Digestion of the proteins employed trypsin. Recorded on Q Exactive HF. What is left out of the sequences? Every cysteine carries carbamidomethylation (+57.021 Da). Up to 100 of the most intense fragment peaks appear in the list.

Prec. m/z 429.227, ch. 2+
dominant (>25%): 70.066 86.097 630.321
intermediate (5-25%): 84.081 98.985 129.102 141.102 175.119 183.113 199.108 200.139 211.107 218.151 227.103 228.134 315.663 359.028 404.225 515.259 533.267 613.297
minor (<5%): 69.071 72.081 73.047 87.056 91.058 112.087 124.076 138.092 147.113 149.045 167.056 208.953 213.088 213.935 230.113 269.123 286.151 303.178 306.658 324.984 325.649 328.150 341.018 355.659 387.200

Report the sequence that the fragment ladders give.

Since the precursor at m/z 429.227 has charge 2+, its neutral mass is 856.439 Da.

y series, read from the C-terminus, beginning at water plus a proton (19.018):
y1 175.119: +156.101 = R
y2 303.178: +128.059 = Q
y3 404.225: +101.047 = T
y4 533.267: +129.042 = E
y5 630.321: +97.054 = P
From: last y ion; to: whole peptide (MH+); difference: 227.13 = a gap (could be A + R, or L/I + N, or Q + V, in either order)

That gives <227.13>PETQR; these steps do not settle the rest.

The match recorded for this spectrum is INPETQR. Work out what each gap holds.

- IN: calculated 227.127, observed 227.13
Peptide mass: 856.440 Da (calculated).

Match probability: 0.95
Ions assigned: L/I immonium at 86.097, y5 at 630.321, P immonium at 70.066, y3 at 404.225, y4 at 533.267, y1 at 175.119, y5^2 at 315.663, b2-NH3 at 211.107, b2 at 228.134, internal PE at 227.103, internal PE-CO at 199.108, a2 at 200.139, y4-H2O at 515.259, y5-NH3 at 613.297, y2-NH3 at 286.151, y3-NH3 at 387.200, internal TQ at 230.113, y5-H2O^2 at 306.658, y2 at 303.178, internal PET at 328.150, N immonium at 87.056, R-NH3 immonium at 112.087